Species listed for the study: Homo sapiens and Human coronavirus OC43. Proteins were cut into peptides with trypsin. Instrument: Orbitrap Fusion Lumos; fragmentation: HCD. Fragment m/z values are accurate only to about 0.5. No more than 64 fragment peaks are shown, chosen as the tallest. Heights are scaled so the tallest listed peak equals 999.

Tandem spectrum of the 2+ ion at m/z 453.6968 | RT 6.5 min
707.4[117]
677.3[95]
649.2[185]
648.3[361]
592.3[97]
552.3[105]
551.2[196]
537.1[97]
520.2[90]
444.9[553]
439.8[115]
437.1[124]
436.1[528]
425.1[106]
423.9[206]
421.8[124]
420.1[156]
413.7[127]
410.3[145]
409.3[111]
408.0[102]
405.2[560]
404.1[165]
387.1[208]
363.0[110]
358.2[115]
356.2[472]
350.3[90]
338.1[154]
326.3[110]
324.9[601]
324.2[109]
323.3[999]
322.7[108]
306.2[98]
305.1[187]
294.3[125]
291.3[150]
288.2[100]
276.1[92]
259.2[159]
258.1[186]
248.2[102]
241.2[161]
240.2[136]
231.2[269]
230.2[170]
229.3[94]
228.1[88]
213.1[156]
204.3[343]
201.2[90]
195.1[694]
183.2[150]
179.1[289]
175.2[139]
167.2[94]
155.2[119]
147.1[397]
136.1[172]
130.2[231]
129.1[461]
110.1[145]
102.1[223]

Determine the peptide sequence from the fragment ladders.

Neutral mass 905.379 Da (precursor m/z 453.6968, 2+).

y-ion ladder, read starting at the C-terminus, from H2O plus a proton (19.018):
y1 147.1: +128.1 = K/Q
y2 204.3: +57.2 = G
y3 291.3: +87.0 = S
y4 420.1: +128.8 = E
y5 551.2: +131.1 = M
y6 648.3: +97.1 = P
Subtracting the last y ion from MH+: 258.1 = a gap consistent with E + E

That gives <258.1>PMESG(K/Q); these steps do not settle the rest.

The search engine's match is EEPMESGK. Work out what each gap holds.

258.1 Da is EE, whose residues add up to 258.085.
Calculated mass 905.380 Da; observed 905.379 Da.

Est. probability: 0.99
Peak annotations:
mz,ion
102.1,a1
129.1,y1-H2O
147.1,y1
204.3,y2
231.2,a2
241.2,b2-H2O
291.3,y3
324.9,y6^2
338.1,b3-H2O
356.2,b3
420.1,y4
444.9,precursor-H2O^2
551.2,y5
648.3,y6
649.2,y6 13C